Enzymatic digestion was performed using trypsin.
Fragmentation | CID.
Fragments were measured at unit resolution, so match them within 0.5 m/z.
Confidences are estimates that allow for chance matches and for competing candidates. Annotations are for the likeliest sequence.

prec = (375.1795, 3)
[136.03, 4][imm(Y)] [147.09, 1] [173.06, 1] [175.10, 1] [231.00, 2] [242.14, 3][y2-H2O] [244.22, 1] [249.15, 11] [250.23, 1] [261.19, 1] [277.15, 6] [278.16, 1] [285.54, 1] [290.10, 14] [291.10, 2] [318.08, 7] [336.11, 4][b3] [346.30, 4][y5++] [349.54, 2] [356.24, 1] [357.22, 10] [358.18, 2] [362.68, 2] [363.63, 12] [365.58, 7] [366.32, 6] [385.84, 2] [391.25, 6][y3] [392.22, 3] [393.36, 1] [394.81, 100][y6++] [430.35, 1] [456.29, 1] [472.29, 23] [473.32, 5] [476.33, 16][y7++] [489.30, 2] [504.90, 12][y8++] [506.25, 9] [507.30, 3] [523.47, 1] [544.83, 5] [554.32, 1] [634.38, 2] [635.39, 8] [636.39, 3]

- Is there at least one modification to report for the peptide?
  No, there is none to report.

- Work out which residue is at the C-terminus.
  Lysine, i.e. K.

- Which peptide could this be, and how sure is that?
  DGYPHYMIK - 0.99